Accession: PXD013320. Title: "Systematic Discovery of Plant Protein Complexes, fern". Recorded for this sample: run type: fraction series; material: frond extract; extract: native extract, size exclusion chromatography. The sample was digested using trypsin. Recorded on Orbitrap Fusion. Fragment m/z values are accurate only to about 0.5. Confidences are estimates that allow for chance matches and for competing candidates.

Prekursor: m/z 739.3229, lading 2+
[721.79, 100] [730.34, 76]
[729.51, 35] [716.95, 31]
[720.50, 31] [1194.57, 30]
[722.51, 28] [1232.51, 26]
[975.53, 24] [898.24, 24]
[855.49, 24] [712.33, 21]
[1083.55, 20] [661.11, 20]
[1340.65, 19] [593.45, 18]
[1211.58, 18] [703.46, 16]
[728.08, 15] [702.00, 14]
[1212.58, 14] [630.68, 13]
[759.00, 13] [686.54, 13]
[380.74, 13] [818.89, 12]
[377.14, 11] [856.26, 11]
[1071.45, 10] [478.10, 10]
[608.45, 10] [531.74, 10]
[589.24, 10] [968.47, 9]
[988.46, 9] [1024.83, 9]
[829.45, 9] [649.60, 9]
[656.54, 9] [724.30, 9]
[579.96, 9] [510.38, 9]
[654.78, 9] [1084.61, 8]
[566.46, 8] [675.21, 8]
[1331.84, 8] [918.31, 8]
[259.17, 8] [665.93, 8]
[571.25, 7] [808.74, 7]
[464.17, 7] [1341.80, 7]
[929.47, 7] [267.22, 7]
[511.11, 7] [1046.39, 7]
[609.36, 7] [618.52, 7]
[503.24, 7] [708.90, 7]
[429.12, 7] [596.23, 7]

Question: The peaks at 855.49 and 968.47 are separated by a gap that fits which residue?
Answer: A difference of 112.98 is observed; it matches leucine or isoleucine (L/I), residue mass 113.08.

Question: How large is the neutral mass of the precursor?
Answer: The m/z less the proton mass (1.00728), all multiplied by 2, is 1476.631 Da.

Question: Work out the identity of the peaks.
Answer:
b2 267.22
b3-H2O 377.14
b4 510.38
prec-H2O²⁺ 730.34
y8 855.49
b7 898.24
y9 968.47
y10 1083.55
y10 iso1 1084.61
y11-NH3 1194.57
y11 1211.58
y11 iso1 1212.58
b11 1232.51
y12 1340.65
y12 iso1 1341.80

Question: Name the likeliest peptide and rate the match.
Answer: HEQDLDC[Carbamidomethyl]GGGYVK
Posterior probability: 99%

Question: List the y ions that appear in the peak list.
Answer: y8, y9, y10, y11 and y12.

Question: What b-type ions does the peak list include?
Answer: b2, b4, b7 and b11.

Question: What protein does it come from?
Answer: Calreticulin (KP509_13G021500, A0A8T2TC30), residues 105 to 117.

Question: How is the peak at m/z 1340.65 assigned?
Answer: The peak at m/z 1340.65 is y12: the last 12 residues (EQDLDCGGGYVK), charge 1+.